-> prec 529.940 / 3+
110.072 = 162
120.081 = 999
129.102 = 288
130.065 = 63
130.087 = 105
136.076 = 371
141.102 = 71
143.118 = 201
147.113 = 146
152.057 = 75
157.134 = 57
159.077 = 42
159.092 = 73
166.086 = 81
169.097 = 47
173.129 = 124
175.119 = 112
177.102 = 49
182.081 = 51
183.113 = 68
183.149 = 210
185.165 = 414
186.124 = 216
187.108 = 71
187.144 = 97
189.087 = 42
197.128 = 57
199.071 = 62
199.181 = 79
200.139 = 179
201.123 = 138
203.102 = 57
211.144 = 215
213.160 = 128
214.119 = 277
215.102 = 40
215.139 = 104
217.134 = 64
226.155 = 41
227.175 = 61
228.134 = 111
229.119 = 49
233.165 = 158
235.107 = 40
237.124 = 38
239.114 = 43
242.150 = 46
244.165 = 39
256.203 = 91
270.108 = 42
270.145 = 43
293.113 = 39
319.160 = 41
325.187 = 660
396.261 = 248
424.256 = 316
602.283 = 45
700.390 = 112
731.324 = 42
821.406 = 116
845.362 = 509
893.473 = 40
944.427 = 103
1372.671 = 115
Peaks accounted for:
147.11,y1 +K
893.47,y7
129.10,y1-H2O
130.09,y1-NH3
233.17,a2
120.08,imm. F
Rank 1: FLDTAFD[Carbamidomethyl]LDAFKK
Conf.: 0.15
Competing matches: FLDTAFDLD[Carbamidomethyl]AFKK, probability 0.10; FLDTAFDLDAFK[Carbamidomethyl]K, probability 0.05; [Carbamidomethyl]-FLDTAFDLDAFKK, probability 0.05
Localization is not certain.
Precursor neutral mass: 1586.798 Da

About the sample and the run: Species: Mus musculus. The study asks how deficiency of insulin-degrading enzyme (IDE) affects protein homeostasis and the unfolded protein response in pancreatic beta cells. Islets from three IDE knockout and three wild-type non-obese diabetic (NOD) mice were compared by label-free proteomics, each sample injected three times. Sample details: strain: NOD; material: pancreatic islets. Enzymatic digestion was performed using trypsin. Source instrument: timsTOF. Charge deconvolution was applied to those fragments whose charge was readable.